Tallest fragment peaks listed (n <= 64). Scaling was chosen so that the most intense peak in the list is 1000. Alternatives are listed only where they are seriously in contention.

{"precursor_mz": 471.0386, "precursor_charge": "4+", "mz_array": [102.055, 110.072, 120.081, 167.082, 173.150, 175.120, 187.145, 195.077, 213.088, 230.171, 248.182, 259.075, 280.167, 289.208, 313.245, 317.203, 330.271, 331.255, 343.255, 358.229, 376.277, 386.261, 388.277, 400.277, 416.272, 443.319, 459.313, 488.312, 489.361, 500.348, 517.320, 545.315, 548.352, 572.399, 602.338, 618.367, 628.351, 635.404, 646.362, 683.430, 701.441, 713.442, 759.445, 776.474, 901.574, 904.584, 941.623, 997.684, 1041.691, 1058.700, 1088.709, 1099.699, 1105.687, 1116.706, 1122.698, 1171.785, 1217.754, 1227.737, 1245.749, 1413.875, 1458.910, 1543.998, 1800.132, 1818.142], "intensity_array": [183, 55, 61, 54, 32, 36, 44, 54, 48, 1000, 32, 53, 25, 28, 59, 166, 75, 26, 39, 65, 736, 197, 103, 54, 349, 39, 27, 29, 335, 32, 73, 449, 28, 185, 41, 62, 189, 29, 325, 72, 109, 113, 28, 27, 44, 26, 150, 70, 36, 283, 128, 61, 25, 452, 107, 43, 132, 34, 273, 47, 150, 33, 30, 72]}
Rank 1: [+229.1629]-SVETLK[+229.1629]EM[+15.9949]IK[+229.1629] (confidence 99%)
Mods: a TMT 6/10/11-plex tag on the N-terminus, a TMT 6/10/11-plex tag on K6, oxidation on M8 and a TMT 6/10/11-plex tag on K10 | Precursor mass error: -0.4 ppm | Cleavages seen: 9 of 9 | Organism: Homo sapiens | Order not fixed by the main ion series: none
What each peak is:
| m/z | ion |
|---|---|
| 102.055 | Imm-E |
| 230.171 | whole tag |
| 289.208 | a1 |
| 317.203 | b1 |
| 376.277 | y1 |
| 388.277 | a2 |
| 416.272 | b2 |
| 489.361 | y2 |
| 517.320 | a3 |
| 545.315 | b3 |
| 572.399 | y3-CH4SO |
| 618.367 | a4 |
| 628.351 | b4-H2O |
| 646.362 | b4 |
| 701.441 | y4-CH4SO |
| 759.445 | b5 |
| 1058.700 | y5-CH4SO |
| 1088.709 | a6 |
| 1116.706 | b6 |
| 1122.698 | y5 |
| 1171.785 | y6-CH4SO |
| 1217.754 | a7 |
| 1227.737 | b7-H2O |
| 1245.749 | b7 |

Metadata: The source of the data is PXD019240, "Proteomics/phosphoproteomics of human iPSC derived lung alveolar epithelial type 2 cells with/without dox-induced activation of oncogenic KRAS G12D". The origin of the sample is Homo sapiens. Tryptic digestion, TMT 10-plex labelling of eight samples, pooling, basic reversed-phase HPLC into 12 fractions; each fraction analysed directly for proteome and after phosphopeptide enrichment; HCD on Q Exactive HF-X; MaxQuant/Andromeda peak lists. Experimental condition: strain: iPSC line with NKX2-1 GFP and SFTPC tdTomato reporters; material: iPSC-derived alveolar epithelial type 2 cells; genotype: doxycycline-inducible KRAS G12D in AAVS1; extract: whole proteome; tmt mix: doxycycline vs vehicle. Protease: trypsin. The spectra were recorded on Q Exactive HF-X. Fragments with a clear isotope pattern were recalculated as singly charged ions.